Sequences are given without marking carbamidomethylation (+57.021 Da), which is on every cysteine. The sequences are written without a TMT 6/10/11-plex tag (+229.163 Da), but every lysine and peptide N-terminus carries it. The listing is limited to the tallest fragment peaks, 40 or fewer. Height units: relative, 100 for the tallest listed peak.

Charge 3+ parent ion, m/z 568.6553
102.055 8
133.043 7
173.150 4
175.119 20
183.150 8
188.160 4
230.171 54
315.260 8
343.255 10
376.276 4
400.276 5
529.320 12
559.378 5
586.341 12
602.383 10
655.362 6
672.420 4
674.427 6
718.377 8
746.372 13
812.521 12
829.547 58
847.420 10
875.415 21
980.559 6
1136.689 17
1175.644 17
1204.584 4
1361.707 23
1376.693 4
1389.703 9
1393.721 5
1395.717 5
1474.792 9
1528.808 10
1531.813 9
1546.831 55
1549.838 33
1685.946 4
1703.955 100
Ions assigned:
175.119  y(1) +R
829.547  y(5)
1175.644  y(8) +GCE
1361.707  y(10) +GE
343.255  b(1) +L
400.276  b(2) +G
529.320  b(3) +E
586.341  b(4) +G
746.372  b(5) +C
875.415  b(6) +E
602.383  y(3)-17
812.521  y(5)-17
315.260  a(1)
718.377  a(5)
847.420  a(6)
1703.955  parent
102.055  imm E
133.043  imm C(cam)
230.171  tag ion
Proposed peptide: LGEGCEPISKR
Posterior probability: 99%
Also possible: -
Modifications: only the fixed ones; Chemical formula: C67[13C]8H128N18[15N]2O22S; Precursor error: -0.1 ppm; Backbone bonds with an ion: 7 of 10; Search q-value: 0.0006; Protein match: tRNA methyltransferase 10 homolog A (TRMT10A, Q8TBZ6); Protein positions: 33-43; Neutral mass: 1702.944 Da; Residues the ladder does not order: P7-K10

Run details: Origin (species): Homo sapiens. Recorded for this sample: strain: iPSC line with NKX2-1 GFP and SFTPC tdTomato reporters; material: iPSC-derived alveolar epithelial type 2 cells; genotype: doxycycline-inducible KRAS G12D in AAVS1; extract: whole proteome; tmt mix: doxycycline vs vehicle. The digestion used trypsin. The spectra were recorded on Q Exactive HF-X. Processing: isotope clusters collapsed and converted to charge 1; other peaks left as measured.